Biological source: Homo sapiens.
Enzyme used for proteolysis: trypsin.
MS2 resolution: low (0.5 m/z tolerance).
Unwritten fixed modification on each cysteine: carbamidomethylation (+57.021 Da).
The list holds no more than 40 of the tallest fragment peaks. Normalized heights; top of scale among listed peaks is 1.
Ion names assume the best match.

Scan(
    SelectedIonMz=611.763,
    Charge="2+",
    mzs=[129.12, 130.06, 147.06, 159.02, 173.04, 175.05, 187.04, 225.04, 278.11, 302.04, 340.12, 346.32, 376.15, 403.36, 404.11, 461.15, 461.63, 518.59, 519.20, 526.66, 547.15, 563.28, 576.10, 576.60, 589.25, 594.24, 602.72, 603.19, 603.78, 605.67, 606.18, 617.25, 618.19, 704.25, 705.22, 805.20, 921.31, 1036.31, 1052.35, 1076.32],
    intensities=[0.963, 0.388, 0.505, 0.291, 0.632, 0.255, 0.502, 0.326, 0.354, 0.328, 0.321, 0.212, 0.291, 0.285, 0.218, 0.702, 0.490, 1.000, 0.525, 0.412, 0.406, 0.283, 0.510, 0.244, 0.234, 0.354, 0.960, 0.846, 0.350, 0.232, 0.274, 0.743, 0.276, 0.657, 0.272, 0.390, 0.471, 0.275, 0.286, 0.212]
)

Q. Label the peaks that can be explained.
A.
147.06: y1 +K
278.11: y2 +M
617.25: y5 +PNK
704.25: y6 +S
921.31: y8 +GC
461.15: y8²⁺
1036.31: y9 +D
518.59: y9²⁺
576.10: y10²⁺ +D
187.04: b2 +AD
302.04: b3 +D
606.18: b6 +GCS
1076.32: b10
129.12: y1-H2O
159.02: a2
602.72: p-H2O²⁺
618.19: y5 isotope
705.22: y6 isotope

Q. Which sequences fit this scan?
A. ADDGCSPNKMK (prob. 99%)

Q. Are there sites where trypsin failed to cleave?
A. 1, C-terminal to K9.

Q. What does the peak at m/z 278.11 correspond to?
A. That's y2 at m/z 278.11, in other words the last 2 residues (MK), charge 1+.